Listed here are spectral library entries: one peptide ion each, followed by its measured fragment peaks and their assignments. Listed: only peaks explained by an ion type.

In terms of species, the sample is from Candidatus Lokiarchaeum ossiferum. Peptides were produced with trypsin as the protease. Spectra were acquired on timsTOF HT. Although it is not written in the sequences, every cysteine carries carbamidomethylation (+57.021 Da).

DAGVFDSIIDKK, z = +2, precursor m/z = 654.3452
mz[244.090] = 27 (b3)
mz[263.102] = 3 (internal-FD)
mz[275.206] = 2 (y2)
mz[315.163] = 11 (a4)
mz[316.148] = 2 (internal-DSI)
mz[343.158] = 20 (b4)
mz[390.234] = 10 (y3)
mz[419.192] = 2 (internal-GVFD)
mz[429.232] = 2 (internal-DSII)
mz[463.215] = 3 (internal-FDSI)
mz[470.294] = 4 (internal-IIDK)
mz[472.221] = 2 (b5-H2O)
mz[474.261] = 2 (y8-H2O 2+)
mz[483.266] = 9 (y8 2+)
mz[490.228] = 4 (b5)
mz[503.320] = 12 (y4)
mz[532.809] = 5 (y9 2+)
mz[561.314] = 33 (y10 2+)
mz[596.833] = 11 (y11 2+)
mz[597.333] = 14 (y11 2+ isotope)
mz[605.258] = 4 (b6)
mz[616.404] = 11 (y5)
mz[645.341] = 5 (precursor-H2O 2+)
mz[674.278] = 3 (b7-H2O)
mz[685.417] = 3 (y6-H2O)
mz[703.433] = 30 (y6)
mz[787.358] = 2 (b8-H2O)
mz[800.463] = 2 (y7-H2O)
mz[818.462] = 45 (y7)
mz[900.436] = 2 (b9-H2O)
mz[947.517] = 4 (y8-H2O)
mz[948.508] = 4 (y8-NH3)
mz[965.531] = 100 (y8)
mz[1064.591] = 6 (y9)
mz[1121.617] = 13 (y10)
Certainty: high, 99%

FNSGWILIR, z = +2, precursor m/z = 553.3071
mz[227.176] = 4 (internal-IL)
mz[245.090] = 5 (b2-NH3)
mz[262.118] = 16 (b2)
mz[288.198] = 4 (y2)
mz[331.138] = 5 (b3-H2O)
mz[388.160] = 5 (b4-H2O)
mz[401.286] = 12 (y3)
mz[414.248] = 4 (y7-NH3 2+)
mz[470.772] = 5 (y8-H2O 2+)
mz[514.372] = 57 (y4)
mz[544.805] = 4 (precursor-NH3 2+)
mz[575.224] = 4 (b5-NH3)
mz[592.253] = 7 (b5)
mz[683.427] = 4 (y5-NH3)
mz[700.451] = 42 (y5)
mz[757.474] = 68 (y6)
mz[844.503] = 100 (y7)
mz[940.540] = 4 (y8-H2O)
mz[941.510] = 23 (y8-NH3)
mz[958.546] = 28 (y8)
Certainty: high, 99%

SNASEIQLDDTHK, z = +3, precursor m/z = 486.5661
mz[428.717] = 21 (y7 2+)
mz[500.247] = 14 (y4)
mz[584.292] = 18 (y10-H2O 2+)
mz[615.273] = 71 (y5)
mz[628.811] = 21 (y11 2+)
mz[677.318] = 17 (y12-NH3 2+)
mz[728.364] = 100 (y6)
mz[839.394] = 52 (y7-NH3)
mz[856.424] = 23 (y7)
mz[969.503] = 49 (y8)
Certainty: high, 99%

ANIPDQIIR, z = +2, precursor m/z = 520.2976
mz[271.178] = 1 (a3)
mz[371.216] = 7 (y6 2+)
mz[396.222] = 2 (b4)
mz[427.759] = 5 (y7 2+)
mz[529.346] = 13 (y4)
mz[627.343] = 2 (y5-NH3)
mz[644.374] = 17 (y5)
mz[724.399] = 2 (y6-NH3)
mz[741.428] = 100 (y6)
mz[854.519] = 5 (y7)
Certainty: high, 98%

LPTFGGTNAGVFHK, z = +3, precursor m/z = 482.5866
mz[266.163] = 58 (y2-H2O)
mz[294.166] = 46 (y5 2+)
mz[378.191] = 34 (y7-NH3 2+)
mz[413.230] = 43 (y3-H2O)
mz[431.239] = 96 (y3)
mz[457.230] = 35 (y9-NH3 2+)
mz[494.258] = 31 (y10 2+)
mz[530.307] = 29 (y4)
mz[567.796] = 57 (y11 2+)
mz[587.333] = 100 (y5)
mz[618.316] = 30 (y12 2+)
mz[646.357] = 31 (a7)
mz[658.365] = 90 (y6)
mz[666.842] = 60 (y13 2+)
mz[667.347] = 78 (y13 2+ isotope)
mz[674.351] = 58 (b7)
mz[770.383] = 63 (b8-H2O)
mz[788.391] = 47 (b8)
mz[970.487] = 39 (y10-NH3)
mz[987.519] = 30 (y10)
Certainty: high, 99%